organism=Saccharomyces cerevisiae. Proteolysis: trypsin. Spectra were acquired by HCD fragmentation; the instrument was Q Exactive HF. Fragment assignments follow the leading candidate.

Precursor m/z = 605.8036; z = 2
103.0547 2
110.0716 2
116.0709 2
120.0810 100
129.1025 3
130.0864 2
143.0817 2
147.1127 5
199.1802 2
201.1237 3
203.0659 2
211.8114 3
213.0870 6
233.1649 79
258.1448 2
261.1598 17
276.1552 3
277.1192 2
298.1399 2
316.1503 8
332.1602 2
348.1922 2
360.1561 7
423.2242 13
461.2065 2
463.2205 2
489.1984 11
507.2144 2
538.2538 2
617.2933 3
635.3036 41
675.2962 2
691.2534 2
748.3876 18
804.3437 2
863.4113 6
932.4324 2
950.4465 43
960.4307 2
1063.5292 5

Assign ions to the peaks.
147.1127 is y1 | 276.1552 is y2 | 423.2242 is y3 | 538.2538 is y4 | 635.3036 is y5 | 748.3876 is y6 | 863.4113 is y7 | 950.4465 is y8 | 1063.5292 is y9 | 261.1598 is b2 | 348.1922 is b3 | 463.2205 is b4 | 129.1025 is y1-H2O | 130.0864 is y1-NH3 | 258.1448 is y2-H2O | 617.2933 is y5-H2O | 932.4324 is y8-H2O | 233.1649 is a2 | 201.1237 is LS internal | 203.0659 is SD internal | 213.0870 is PD internal | 277.1192 is FE internal | 298.1399 is LSD-H2O internal | 316.1503 is LSD internal | 360.1561 is PDF internal | 489.1984 is PDFE internal | 120.0810 is imm. F

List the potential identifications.
1) FLSDLPDFEK (confidence 99%)

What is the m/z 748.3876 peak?
m/z 748.3876 = y6; the last 6 residues (LPDFEK), charge 1+.